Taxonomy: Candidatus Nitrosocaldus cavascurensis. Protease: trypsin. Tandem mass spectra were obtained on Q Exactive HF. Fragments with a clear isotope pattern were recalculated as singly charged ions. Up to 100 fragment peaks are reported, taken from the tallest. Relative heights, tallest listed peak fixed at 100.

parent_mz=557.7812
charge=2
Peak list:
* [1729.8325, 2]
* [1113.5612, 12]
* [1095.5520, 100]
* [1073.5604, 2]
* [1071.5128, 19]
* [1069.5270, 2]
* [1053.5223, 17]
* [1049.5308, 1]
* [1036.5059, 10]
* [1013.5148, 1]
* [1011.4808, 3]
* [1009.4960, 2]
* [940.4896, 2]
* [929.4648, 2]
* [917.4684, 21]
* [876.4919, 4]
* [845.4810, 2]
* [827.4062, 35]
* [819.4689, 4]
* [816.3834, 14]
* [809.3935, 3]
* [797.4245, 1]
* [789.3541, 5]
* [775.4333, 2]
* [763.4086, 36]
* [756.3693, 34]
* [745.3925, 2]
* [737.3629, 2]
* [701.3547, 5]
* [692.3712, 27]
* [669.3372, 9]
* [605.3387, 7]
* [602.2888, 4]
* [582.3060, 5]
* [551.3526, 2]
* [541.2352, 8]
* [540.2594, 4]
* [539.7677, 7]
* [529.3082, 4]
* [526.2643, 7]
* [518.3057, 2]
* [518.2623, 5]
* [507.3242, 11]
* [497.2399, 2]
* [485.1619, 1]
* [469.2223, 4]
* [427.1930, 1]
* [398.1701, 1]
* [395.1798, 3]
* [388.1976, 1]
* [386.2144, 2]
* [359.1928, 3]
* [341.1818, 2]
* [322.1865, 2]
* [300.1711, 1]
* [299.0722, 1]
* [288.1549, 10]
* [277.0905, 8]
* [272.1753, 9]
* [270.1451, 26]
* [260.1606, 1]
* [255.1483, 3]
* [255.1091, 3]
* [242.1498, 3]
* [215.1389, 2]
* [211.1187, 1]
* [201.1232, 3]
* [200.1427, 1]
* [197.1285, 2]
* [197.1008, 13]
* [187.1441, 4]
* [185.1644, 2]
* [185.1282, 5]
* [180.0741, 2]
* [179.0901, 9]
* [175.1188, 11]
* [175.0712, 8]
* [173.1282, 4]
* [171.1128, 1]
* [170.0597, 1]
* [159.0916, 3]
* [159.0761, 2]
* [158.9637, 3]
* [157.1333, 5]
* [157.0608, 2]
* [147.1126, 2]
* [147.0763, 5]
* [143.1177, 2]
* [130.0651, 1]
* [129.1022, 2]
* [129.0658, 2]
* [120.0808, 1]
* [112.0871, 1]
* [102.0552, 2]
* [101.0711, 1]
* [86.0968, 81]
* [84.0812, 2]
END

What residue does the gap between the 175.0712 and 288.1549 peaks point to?
Peak-to-peak difference 113.0837; matches leucine or isoleucine (L/I), residue mass 113.0841.

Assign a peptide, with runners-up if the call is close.
SSIASSIM[Oxidation]FR, 99%

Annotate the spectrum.
imm. L/I (86.0968), imm. R-NH3 (112.0871), imm. F (120.0808), a(2) (147.0763), b(2)-H2O (157.0608), b(2) (175.0712), y(1) (175.1188), a(3) (260.1606), b(3)-H2O (270.1451), b(3) (288.1549), y(2) (322.1865), b(4)-H2O (341.1818), b(4) (359.1928), y(3) (469.2223), y(4)-CH4SO (518.3057), y(4) (582.3060), y(5)-CH4SO (605.3387), y(5) (669.3372), y(6)-CH4SO (692.3712), y(6) (756.3693), y(7)-CH4SO (763.4086), y(7)-H2O (809.3935), y(7) (827.4062), y(8)-CH4SO (876.4919), y(8) (940.4896)